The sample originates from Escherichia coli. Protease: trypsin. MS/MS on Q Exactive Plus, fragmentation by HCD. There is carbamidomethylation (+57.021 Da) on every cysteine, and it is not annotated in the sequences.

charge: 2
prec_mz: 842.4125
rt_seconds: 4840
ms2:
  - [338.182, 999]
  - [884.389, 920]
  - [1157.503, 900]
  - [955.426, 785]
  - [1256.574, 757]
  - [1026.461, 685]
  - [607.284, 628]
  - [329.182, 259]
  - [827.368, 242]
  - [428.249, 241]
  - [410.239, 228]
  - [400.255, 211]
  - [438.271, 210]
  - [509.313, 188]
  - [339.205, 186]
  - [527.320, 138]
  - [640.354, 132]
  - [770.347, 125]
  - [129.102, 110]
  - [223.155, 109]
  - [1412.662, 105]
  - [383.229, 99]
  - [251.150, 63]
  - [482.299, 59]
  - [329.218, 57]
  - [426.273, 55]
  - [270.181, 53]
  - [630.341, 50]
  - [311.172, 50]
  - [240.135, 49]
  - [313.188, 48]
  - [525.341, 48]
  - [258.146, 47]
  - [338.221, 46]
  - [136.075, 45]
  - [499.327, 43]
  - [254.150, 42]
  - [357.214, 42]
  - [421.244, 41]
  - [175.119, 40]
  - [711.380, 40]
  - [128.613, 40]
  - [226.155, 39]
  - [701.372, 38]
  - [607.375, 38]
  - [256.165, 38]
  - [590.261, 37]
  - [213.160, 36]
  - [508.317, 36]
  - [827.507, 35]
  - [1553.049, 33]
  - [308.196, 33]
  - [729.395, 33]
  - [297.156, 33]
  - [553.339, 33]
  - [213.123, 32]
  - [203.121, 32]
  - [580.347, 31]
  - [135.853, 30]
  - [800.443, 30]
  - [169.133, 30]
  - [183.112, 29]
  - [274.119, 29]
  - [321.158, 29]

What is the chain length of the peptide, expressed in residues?
Its length is 17 residues.

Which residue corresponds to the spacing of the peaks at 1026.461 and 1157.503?
Observed difference: 131.042. Matching residue: methionine (M). Residue mass: 131.040.

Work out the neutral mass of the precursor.
The expression (m/z − 1.00728) × 2 evaluates to 1682.810 Da.

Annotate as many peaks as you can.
[(175.119, "y1 +R"), (338.182, "y2 +Y"), (607.284, "y5 +PGD"), (770.347, "y6 +Y"), (827.368, "y7 +G"), (884.389, "y8 +G"), (955.426, "y9 +A"), (1026.461, "y10 +A"), (1157.503, "y11 +M"), (1256.574, "y12 +V"), (1412.662, "y14 +GV"), (329.182, "b4"), (428.249, "b5 +V"), (527.320, "b6 +V"), (729.395, "b8 +MA"), (321.158, "y2-NH3"), (590.261, "y5-NH3"), (254.150, "b3-H2O"), (311.172, "b4-H2O"), (410.239, "b5-H2O"), (509.313, "b6-H2O"), (640.354, "b7-H2O"), (711.380, "b8-H2O"), (400.255, "a5"), (499.327, "a6"), (240.135, "internal SLG-H2O"), (256.165, "internal GVV"), (258.146, "internal SLG"), (270.181, "internal LGV"), (357.214, "internal SLGV"), (136.075, "immonium Y")]

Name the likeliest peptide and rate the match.
1) ASLGVVMAAGGYPGDYR, almost certain, 99%

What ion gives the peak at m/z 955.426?
The ion y9 accounts for m/z 955.426: the last 9 residues (AGGYPGDYR), charge 1+.